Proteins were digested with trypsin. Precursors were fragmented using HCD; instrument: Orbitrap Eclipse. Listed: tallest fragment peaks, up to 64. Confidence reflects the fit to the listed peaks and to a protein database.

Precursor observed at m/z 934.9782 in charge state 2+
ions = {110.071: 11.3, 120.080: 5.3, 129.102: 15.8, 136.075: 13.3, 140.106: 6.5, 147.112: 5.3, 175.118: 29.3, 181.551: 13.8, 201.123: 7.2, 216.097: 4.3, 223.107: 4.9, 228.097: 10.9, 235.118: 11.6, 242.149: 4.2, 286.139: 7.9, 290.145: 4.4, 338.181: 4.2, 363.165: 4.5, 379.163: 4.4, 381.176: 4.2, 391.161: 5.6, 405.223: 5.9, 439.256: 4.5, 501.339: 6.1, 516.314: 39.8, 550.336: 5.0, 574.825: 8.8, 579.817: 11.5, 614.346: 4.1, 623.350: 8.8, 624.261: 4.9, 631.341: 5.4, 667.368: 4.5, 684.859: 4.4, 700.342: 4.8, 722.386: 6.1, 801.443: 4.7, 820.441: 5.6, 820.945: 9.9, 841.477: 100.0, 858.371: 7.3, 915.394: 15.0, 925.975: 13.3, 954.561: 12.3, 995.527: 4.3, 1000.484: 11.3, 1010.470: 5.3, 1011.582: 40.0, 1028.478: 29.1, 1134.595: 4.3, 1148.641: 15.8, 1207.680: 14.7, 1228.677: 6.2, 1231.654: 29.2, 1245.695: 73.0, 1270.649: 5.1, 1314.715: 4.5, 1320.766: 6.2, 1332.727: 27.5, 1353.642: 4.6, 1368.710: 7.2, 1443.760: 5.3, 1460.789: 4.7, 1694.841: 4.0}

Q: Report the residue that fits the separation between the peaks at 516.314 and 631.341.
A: A gap of 115.027 fits aspartate (D), residue mass 115.027.

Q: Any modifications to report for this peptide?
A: Nope.

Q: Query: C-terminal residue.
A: R, that is, arginine.

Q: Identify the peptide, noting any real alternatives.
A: GTSYQSPHGIPIDLLDR
Reliability: near certain, 99%
Other contenders: none

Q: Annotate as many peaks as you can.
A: y1 at 175.118, y2 at 290.145, y4 at 516.314, y5 at 631.341, y7 at 841.477, y8 at 954.561, y9 at 1011.582, y10 at 1148.641, y10++ at 574.825, y11 at 1245.695, y11++ at 623.350, y12 at 1332.727, y13 at 1460.789, b6 at 624.261, b8 at 858.371, b9 at 915.394, b10 at 1028.478, b13 at 1353.642, b16 at 1694.841, y11-NH3 at 1228.677, y11-H2O++ at 614.346, y12-H2O at 1314.715, y13-NH3 at 1443.760, y13-NH3++ at 722.386, b3-H2O at 228.097, b4-H2O at 391.161, b10-H2O at 1010.470, a10 at 1000.484, p-H2O++ at 925.975, internal-QS at 216.097, internal-PH at 235.118, internal-SYQ at 379.163, internal-PHGI at 405.223, internal-IPID at 439.256, internal-PIDLLD at 667.368, imm. H at 110.071, imm. Y at 136.075

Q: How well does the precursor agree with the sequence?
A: Computed m/z 934.9787, giving -0.5 ppm error.

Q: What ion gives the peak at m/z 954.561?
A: Assignment for m/z 954.561: y8, i.e. the last 8 residues (IPIDLLDR), charge 1+.

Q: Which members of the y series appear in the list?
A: y1, y2, y4, y5, y7, y8, y9, y10, y11, y12 and y13.

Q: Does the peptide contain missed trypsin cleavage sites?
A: No.